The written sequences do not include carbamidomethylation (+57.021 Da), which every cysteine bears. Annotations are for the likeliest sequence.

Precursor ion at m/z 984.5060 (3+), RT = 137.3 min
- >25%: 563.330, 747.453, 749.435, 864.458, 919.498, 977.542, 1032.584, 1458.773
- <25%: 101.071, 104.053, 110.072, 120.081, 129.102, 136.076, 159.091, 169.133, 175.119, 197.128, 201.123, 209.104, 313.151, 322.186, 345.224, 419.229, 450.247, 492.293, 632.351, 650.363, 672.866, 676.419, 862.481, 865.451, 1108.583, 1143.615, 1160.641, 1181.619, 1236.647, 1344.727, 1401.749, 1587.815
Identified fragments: 175.119 (y1), 345.224 (y3), 492.293 (y4), 563.330 (y5), 676.419 (y6), 747.453 (y7), 862.481 (y8), 919.498 (y9), 1032.584 (y10), 1160.641 (y11), 1344.727 (y13), 672.866 (y13++), 1401.749 (y14), 1458.773 (y15), 1587.815 (y16), 209.104 (b2), 322.186 (b3), 450.247 (b4), 650.363 (b6), 749.435 (b7), 864.458 (b8), 977.542 (b9), 1108.583 (b10), 1236.647 (b11), 1143.615 (y11-NH3), 632.351 (b6-H2O), 201.123 (SL internal), 313.151 (PSQ internal), 101.071 (immonium Q), 104.053 (immonium M), 110.072 (immonium H), 120.081 (immonium F)
Proposed peptide: AHLQSLVDLMQQEGGPSQIGDALAFAVR
ID confidence: 99%
PTMs: none
Molecular formula: C128H207N37O41S
Mass error: -0.3 ppm
Bond coverage: 23 of 27
Source protein: von Willebrand factor (Vwf, Q8CIZ8)
Residues: 1752-1779
Taxon: Mus musculus
Measured neutral mass: 2950.496 Da

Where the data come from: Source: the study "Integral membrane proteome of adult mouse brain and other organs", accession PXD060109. Species of origin: Mus musculus. The sample: genotype: wild type; material: lung; extract: integral membrane fraction (carbonate-extracted); time: adult. Proteolytic enzyme: trypsin.